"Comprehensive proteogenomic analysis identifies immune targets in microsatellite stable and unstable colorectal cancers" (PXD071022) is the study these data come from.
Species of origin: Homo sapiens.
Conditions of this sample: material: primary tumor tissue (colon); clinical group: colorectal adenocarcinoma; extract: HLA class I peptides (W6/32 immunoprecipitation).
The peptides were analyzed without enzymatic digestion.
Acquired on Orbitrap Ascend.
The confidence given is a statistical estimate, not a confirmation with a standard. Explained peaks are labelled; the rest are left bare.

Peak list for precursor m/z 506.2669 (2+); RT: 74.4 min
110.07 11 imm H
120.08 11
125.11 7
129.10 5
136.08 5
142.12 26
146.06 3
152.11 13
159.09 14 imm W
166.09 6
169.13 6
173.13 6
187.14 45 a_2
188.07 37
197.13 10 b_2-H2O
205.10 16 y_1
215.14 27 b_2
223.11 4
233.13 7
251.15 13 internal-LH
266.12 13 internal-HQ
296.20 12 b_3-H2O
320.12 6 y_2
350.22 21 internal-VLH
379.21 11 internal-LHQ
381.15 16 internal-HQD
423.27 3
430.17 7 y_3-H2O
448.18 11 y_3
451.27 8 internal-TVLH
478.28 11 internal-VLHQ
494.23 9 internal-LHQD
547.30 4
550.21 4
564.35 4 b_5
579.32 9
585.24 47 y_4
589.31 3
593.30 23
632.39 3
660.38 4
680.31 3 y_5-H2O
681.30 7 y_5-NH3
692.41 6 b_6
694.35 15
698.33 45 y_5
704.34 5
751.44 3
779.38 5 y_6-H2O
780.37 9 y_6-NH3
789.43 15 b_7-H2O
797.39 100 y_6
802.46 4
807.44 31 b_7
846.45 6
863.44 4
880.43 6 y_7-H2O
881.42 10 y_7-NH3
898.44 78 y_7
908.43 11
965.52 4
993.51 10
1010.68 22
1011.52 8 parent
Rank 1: LTVLHQDW, 0.99
Share of listed intensity explained: 70% | Bond coverage: 7 of 7 | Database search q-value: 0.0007 | Neutral mass: 1010.519 Da